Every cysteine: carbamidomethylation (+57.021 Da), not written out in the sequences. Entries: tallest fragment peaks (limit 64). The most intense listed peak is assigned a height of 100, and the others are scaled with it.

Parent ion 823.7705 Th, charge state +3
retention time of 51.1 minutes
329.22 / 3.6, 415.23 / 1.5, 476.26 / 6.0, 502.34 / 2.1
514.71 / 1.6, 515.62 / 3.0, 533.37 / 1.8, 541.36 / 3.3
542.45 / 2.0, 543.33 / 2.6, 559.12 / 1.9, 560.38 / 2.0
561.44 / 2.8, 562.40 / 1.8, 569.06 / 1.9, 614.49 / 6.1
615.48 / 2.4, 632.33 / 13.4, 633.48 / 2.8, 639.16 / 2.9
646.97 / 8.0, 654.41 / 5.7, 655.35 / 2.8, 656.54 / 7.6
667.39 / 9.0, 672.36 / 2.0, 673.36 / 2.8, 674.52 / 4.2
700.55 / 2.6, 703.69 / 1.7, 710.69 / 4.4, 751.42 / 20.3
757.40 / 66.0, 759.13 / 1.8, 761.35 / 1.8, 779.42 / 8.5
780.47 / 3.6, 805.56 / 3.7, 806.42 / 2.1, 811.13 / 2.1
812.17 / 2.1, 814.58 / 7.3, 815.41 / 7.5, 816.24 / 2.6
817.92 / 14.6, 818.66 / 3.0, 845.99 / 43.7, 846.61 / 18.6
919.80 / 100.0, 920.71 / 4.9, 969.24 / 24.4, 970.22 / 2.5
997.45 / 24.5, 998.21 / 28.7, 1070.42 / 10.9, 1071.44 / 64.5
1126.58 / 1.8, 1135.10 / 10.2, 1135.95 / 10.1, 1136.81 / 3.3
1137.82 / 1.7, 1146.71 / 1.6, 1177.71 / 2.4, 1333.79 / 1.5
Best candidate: SIQFGVFPSTLRPGCPPSPIPSK, 0.99
PTMs: only the fixed ones
Formula: C113H177N29O31S
Calculated mass: 2468.2886 Da
Mass error: +0.4 ppm
Explained intensity: 73%
Bond coverage: 10 of 22
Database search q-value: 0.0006
Peaks accounted for: b3 at 329.22 | b4 at 476.26 | y5 at 541.36 | b6 at 632.33 | b6 M+1 at 633.48 | y12^2 at 646.97 | b12^2 at 667.39 | a7 or y21-18^3 at 751.42 | y21^3 at 757.40 | b7 at 779.42 | b7 M+1 at 780.47 | b15-18^2 at 815.41 | p-18^3 at 817.92 | y16^2 at 845.99 | y17^2 at 919.80 | y18^2 at 969.24 | y19^2 at 997.45 | b20^2 at 1070.42 | y20^2 at 1071.44 | y21^2 at 1135.10 | b11 at 1177.71 | b12 at 1333.79

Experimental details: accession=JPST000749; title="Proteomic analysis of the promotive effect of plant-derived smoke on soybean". Recorded for this sample: organism: Glycine max (soybean). The protease used was trypsin. Spectrometer: LTQ Orbitrap. Fragments were measured at unit resolution, so match them within 0.5 m/z.